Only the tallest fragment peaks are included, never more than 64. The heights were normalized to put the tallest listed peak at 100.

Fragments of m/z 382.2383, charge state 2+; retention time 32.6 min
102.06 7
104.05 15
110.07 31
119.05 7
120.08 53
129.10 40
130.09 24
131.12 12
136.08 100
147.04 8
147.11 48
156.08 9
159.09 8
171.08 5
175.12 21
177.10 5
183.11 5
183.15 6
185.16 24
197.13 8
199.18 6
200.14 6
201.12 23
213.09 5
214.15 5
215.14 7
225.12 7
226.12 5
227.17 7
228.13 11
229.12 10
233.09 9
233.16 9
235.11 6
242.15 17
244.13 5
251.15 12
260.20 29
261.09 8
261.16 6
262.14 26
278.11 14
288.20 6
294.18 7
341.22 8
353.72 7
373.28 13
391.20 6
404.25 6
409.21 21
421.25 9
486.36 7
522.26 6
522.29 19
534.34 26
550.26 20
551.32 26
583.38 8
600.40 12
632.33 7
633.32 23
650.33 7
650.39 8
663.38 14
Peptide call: IVFSGIK (prob. 0.95)
Mods: none | Elemental formula: C37H62N8O9 | Monoisotopic mass: 762.4640 Da | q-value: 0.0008 | Protein: Sushi, von Willebrand factor type A, EGF and pentraxin domain-containing protein 1-like isoform X1 (LOC116286217, A0A6P8GYC5) | Order not shown by the fragments: S4-G5
Fragment matches:
- 120.08: immonium F
- 129.10: y1-H2O
- 130.09: y1-NH3
- 147.11: y1
- 185.16: a2
- 260.20: y2
- 391.20: int(VFSG)
- 404.25: y4
- 551.32: y5
- 650.39: y6

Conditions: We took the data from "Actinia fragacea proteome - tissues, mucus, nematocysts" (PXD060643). The biological source of the sample is Actinia fragacea. Sample details: extract: SDT buffer protein extract, trypsin digest. Protein cleavage by trypsin. MS instrument: Q Exactive HF | fragmentation: HCD.